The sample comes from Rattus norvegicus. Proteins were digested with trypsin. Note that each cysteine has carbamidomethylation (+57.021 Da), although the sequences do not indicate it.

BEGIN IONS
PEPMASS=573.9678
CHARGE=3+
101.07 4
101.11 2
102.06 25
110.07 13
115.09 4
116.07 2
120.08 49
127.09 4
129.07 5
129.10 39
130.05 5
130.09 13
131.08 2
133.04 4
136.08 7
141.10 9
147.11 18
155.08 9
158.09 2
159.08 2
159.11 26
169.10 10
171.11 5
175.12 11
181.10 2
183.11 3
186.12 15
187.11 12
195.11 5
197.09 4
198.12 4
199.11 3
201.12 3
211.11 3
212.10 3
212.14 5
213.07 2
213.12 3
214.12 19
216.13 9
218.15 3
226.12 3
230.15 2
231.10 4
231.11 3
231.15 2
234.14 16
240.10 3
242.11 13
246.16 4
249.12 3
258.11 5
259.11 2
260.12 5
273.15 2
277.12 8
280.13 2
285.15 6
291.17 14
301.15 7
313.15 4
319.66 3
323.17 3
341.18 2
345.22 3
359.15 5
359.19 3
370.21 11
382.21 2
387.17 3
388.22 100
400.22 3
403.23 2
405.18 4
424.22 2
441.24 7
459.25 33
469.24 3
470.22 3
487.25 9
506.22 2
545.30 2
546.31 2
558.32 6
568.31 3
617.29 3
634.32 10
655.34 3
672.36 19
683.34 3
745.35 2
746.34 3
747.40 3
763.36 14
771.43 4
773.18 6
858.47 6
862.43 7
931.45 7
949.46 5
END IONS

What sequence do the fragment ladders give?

With a charge of 3+, the precursor at m/z 573.9678 amounts to 1718.882 Da as a neutral molecule.

We read the y series from the C-terminus, starting from water plus a proton (19.018):
y1 147.11: +128.09 = K
y2 234.14: +87.03 = S
y3 291.17: +57.03 = G
y4 388.22: +97.05 = P
y5 459.25: +71.03 = A
y6 558.32: +99.07 = V
y7 672.36: +114.04 = N
y8 771.43: +99.07 = V
Remainder from the last y ion to MH+: 948.46 = an unread stretch

b series, N-terminal end first, starting from the mass of a proton (1.007):
b2 230.15: +229.14 = a gap, perhaps K + T
b3 359.19: +129.04 = E
b4 487.25: +128.06 = Q
b5 634.32: +147.07 = F
b6 763.36: +129.04 = E
b7 862.43: +99.07 = V
b8 949.46: +87.03 = S

So far the sequence reads [gap 229.14]EQFEVSVNVAPGSK, with masses in place of the unread parts.

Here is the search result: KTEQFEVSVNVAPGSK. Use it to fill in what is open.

Gap 229.14 -> KT (229.143)
Whole peptide: calculated 1718.884 Da, measured 1718.882.

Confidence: 0.99
Fragment assignments: y4 at 388.22 | imm. F at 120.08 | y1-H2O at 129.10 | y5 at 459.25 | int. VS-CO at 159.11 | imm. E at 102.06 | y7 at 672.36 | int. VN at 214.12 | y1 at 147.11 | y2 at 234.14 | int. VN-CO at 186.12 | b6 at 763.36 | y3 at 291.17 | y1-NH3 at 130.09 | int. PGS at 242.11 | int. VS at 187.11 | y4-H2O at 370.21 | b5 at 634.32 | int. AP at 169.10 | int. AP-CO at 141.10 | int. PG at 155.08 | y2-H2O at 216.13 | b4 at 487.25 | int. FE at 277.12 | y5-H2O at 441.24 | b7 at 862.43 | b8-H2O at 931.45 | int. SVN at 301.15 | y6 at 558.32 | int. NVA at 285.15 | b8 at 949.46 | int. EQ at 258.11 | int. VA at 171.11 | b2-H2O at 212.14 | int. TEQ at 359.15 | imm. Q at 101.07 | int. PG-CO at 127.09 | int. EQF at 405.18 | int. APGS at 313.15 | y8 at 771.43 | int. TE at 231.10 | int. EQF-H2O at 387.17 | int. APG at 226.12 | y7-NH3 at 655.34 | b3 at 359.19 | b2-NH3 at 213.12 | b4-NH3 at 470.22 | b4-H2O at 469.24 | int. FE-CO at 249.12 | int. VSVN at 400.22 | int. EQ-H2O at 240.10 | b5-NH3 at 617.29 | b6-H2O at 745.35 | a1 at 101.11 | int. FE-H2O at 259.11 | b2 at 230.15 | int. NVAP at 382.21 | y3-H2O at 273.15 | b3-H2O at 341.18 | int. TEQF at 506.22